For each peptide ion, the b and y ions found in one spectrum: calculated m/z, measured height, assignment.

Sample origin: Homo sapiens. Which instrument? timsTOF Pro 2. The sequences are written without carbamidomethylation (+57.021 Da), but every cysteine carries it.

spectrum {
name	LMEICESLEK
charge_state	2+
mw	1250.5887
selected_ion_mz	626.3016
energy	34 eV
    Peak m/z    Intensity          ion
      276.16          999          y2+
      374.17          548          b3+
      389.24          606          y3+
      476.27          425          y4+
      605.31          464          y5+
      647.29          509          b5+
      765.34          921          y6+
      878.43          522          y7+
     1007.47          612          y8+
     1138.51          516          y9+
}

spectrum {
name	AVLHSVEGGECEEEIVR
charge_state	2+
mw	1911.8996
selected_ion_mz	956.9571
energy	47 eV
    Peak m/z    Intensity          ion
      508.29          999          b5+
      607.36          274          b6+
      736.40          749          b7+
      793.42          556          b8+
      979.48          790         b10+
     1063.47          660          y8+
     1120.49          532          y9+
     1177.52          926         y10+
     1306.56          717         y11+
     1405.63          717         y12+
     1492.66          177         y13+
}

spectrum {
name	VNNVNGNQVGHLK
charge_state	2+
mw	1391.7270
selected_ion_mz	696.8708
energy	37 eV
    Peak m/z    Intensity          ion
      214.12          959          b2+
      328.16          999          b3+
      454.28          726          y4+
      553.35          605          y5+
      966.51          838          y9+
     1179.62          747         y11+
     1246.63          525         b12+
}

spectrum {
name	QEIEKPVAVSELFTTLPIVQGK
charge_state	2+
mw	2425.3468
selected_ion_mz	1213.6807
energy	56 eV
    Peak m/z    Intensity          ion
      628.33          588          b5+
      641.40          672          y6+
      855.53          598          y8+
      895.49          999          b8+
      956.58          915          y9+
      994.56          401          b9+
     1103.65          364         y10+
     1216.73          747         y11+
}

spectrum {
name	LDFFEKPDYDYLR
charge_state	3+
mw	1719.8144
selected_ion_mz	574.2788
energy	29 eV
    Peak m/z    Intensity          ion
      451.27          274          y3+
      535.27          473         y8++
      652.30          478          b5+
      673.32          339        y10++
      729.36          999          y5+
      746.86           39        y11++
      804.37          504        y12++
      844.38          213          y6+
      941.44          778          y7+
     1069.53          187          y8+
}

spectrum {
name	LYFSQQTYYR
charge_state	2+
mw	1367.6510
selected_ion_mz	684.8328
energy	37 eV
    Peak m/z    Intensity          ion
      277.15          312          b2+
      424.22          316          b3+
      501.25          429          y3+
      602.29          995          y4+
      730.35          479          y5+
      858.41          400          y6+
      868.42          300          b7+
      945.44          999          y7+
     1092.51          491          y8+
     1255.57          320          y9+
}

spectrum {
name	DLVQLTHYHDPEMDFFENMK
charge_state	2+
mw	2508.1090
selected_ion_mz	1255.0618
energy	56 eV
    Peak m/z    Intensity          ion
      456.25          144          b4+
      521.24          662          y4+
      569.33          999          b5+
      668.31          793          y5+
      807.44          319          b7+
      970.50          668          b8+
     1287.54          487         y10+
}

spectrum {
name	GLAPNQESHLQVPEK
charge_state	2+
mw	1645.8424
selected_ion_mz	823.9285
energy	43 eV
    Peak m/z    Intensity          ion
      373.21          344          y3+
      472.28          661          y4+
      600.34          748          y5+
      713.42          635          y6+
      850.48          622          y7+
      934.44          212          b9+
      937.51          661          y8+
     1047.52          661         b10+
     1066.55          212          y9+
     1194.61          509         y10+
     1274.65          999         b12+
     1308.65          417         y11+
     1405.71          271         y12+
}